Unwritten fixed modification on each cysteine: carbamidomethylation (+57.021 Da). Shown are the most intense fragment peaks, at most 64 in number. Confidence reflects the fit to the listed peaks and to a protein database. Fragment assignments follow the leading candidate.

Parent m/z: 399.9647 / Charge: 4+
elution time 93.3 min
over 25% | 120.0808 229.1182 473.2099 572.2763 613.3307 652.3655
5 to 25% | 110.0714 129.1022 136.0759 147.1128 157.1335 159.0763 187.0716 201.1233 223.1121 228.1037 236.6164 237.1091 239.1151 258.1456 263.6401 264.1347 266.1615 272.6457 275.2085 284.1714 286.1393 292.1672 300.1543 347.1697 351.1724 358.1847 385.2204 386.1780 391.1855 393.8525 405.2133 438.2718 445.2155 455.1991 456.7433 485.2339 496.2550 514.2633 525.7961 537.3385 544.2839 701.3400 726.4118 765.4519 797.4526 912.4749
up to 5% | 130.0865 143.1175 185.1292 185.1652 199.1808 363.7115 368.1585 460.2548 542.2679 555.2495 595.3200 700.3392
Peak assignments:
b4: 473.2099
y5: 613.3307
b5: 572.2763
int. ID: 229.1182
int. IDA: 300.1543
a4: 445.2155
y4: 514.2633
y1-18: 129.1022
y8: 912.4749
b4-18: 455.1991
a5: 544.2839
b3: 386.1780
y7: 797.4526
int. DA-28: 159.0763
y6: 726.4118
y3: 385.2204
y2: 284.1714
int. ID-28: 201.1233
imm(H): 110.0714
int. AI-28: 157.1335
y1: 147.1128
int. DA: 187.0716
y4-18: 496.2550
y8^2+: 456.7433
b4-18^2+: 228.1037
int. TH: 239.1151
b4^2+: 237.1091
y2-18: 266.1615
a3: 358.1847
y6^2+: 363.7115
b5-17: 555.2495
y5-18: 595.3200
int. ETH: 368.1585
int. AI: 185.1292
y1-17: 130.0865
Match: DRNSVIDAIVETHK (high)
Modifications: none
Formula: C67H113N21O24
Explained intensity: 61%
Protein match: ATP synthase subunit 5, mitochondrial (ATP5, P09457)
Order taken from the database: D1-N3

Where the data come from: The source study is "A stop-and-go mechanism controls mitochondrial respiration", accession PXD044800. Sample from Saccharomyces cerevisiae. Sample details: material: mitochondria. Proteolysis: trypsin. Instrument for these spectra: Orbitrap Exploris 480.